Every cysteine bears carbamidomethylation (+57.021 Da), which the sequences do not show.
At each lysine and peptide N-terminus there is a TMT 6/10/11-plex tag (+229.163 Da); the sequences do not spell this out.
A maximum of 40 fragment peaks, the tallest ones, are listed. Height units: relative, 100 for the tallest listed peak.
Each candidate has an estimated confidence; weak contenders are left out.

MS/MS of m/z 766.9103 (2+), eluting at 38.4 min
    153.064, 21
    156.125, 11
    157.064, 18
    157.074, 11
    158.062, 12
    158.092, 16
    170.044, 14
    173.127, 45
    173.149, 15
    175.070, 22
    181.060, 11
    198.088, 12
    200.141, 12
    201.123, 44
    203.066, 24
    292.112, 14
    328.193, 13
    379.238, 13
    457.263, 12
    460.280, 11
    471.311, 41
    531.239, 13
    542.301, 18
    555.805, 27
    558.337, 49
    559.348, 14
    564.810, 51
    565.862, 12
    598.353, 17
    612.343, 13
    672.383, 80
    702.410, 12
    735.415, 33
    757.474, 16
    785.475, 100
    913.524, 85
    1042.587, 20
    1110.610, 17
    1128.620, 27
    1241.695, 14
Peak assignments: {"y3 +SDA": 292.112, "b2 +QI": 471.311, "b3 +S": 558.337, "b4 +N": 672.383, "b6 +LQ": 913.524, "b8 +QS": 1128.620, "b9 +I": 1241.695, "b8-H2O": 1110.610, "internal-IS-CO": 173.127, "internal-SD-CO": 175.070, "internal-IS": 201.123, "internal-SD": 203.066}
Best hit: QISNLQQSISDA
P(correct): 0.99
Calculated mass: 1531.8045 Da
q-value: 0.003
Source protein: Keratin, type II cytoskeletal 1 (KRT1, P04264)
Position in protein: 418-429
Observed mass: 1531.806 Da
Order not shown by the fragments: Q1-I2, L5-Q6, Q7-S8, S10-A12

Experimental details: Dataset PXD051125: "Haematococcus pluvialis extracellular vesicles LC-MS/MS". The sample: organism: Haematococcus pluvialis; material: extracellular vesicles from culture medium; treatment: high light (350 µmol/m2/s) and sodium acetate (45 mM) stress; extract: exosome protein extraction kit, tryptic peptides; method: TMT labelling, HPLC fractionation, LC-MS/MS. Proteins were proteolysed with trypsin.